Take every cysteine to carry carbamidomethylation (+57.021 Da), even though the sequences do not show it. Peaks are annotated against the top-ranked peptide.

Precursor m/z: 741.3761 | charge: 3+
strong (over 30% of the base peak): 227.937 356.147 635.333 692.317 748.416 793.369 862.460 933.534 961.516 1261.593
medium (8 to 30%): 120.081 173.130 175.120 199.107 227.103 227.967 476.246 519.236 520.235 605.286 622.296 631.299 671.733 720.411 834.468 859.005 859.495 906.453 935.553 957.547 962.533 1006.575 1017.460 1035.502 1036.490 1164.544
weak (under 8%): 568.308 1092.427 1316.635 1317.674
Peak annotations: y1+ +R at 175.120 | y4+ +ATE at 476.246 | y5+ +E at 605.286 | y6+ +S at 692.317 | y7+ +T at 793.369 | y8+ +L at 906.453 | y9+ +E at 1035.502 | y10+ +E at 1164.544 | y11+ +P at 1261.593 | y11++ at 631.299 | b5+ at 635.333 | b6+ +L at 748.416 | b7+ +N at 862.460 | b8+ +V at 961.516 | y11-H2O++ at 622.296 | a7+ at 834.468 | a8+ at 933.534 | int. PE-CO at 199.107 | int. PE at 227.103 | int. PEE at 356.147 | immonium F at 120.081
Rank 1: RFSPFLNVPEELTSEATER
Chance of being right: 99%
PTMs: none
Chemical formula: C98H152N26O33
Calculated monoisotopic mass: 2221.1015 Da
Share of listed intensity explained: 72%
Order not fixed by the main ion series: R1-F5, A16-E18

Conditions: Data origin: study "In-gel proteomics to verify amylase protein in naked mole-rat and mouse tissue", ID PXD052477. Organisms in this study: Mus musculus and Heterocephalus glaber. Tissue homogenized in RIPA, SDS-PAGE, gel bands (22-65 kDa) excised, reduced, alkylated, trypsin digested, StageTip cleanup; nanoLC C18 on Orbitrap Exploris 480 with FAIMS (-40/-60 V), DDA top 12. Conditions of this sample: extract: in-gel tryptic digest. Cleavage enzyme: trypsin. Spectra from Orbitrap Exploris 480, fragmentation method HCD.